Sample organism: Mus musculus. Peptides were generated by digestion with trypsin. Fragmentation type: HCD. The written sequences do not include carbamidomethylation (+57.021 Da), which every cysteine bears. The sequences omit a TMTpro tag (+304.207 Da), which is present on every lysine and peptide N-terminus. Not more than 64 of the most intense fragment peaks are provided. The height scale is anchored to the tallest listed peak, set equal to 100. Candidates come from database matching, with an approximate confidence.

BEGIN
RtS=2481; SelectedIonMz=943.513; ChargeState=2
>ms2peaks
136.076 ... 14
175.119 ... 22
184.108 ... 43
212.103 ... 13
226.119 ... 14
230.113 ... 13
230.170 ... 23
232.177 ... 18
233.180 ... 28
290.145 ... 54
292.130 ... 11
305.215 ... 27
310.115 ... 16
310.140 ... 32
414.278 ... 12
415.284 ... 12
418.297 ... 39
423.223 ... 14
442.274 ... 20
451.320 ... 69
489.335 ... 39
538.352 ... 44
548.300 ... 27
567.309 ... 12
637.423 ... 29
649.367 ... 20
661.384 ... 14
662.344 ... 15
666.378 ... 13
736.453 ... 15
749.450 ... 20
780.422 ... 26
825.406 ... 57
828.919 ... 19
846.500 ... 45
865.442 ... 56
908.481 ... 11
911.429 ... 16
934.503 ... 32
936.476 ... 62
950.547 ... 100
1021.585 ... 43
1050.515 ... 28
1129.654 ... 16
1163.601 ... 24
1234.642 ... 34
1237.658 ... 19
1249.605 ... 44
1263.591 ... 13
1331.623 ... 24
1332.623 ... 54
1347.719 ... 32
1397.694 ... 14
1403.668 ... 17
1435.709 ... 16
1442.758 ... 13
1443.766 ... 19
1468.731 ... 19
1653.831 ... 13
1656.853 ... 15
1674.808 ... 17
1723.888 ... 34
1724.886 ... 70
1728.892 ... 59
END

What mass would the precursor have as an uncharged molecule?
That works out to 1885.011 Da: (m/z − 1.00728) × 2.

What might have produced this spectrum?
LACSEAPTDVSK [99%]

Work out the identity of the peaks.
305.22 cleaved tag, 418.30 b1, 451.32 y1, 489.34 b2, 538.35 y2, 567.31 y8-NH3++, 637.42 y3, 649.37 b3, 865.44 b5, 908.48 a6, 934.50 prec-H2O++, 936.48 b6, 950.55 y6, 1021.59 y7, 1237.66 y9, 1249.61 b9, 1397.69 y10, 1435.71 b11, 1468.73 y11

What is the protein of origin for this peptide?
182 kDa tankyrase-1-binding protein (Tnks1bp1, P58871), residues 257 to 268.

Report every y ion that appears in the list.
y1, y2, y3, y6, y7, y9, y10 and y11.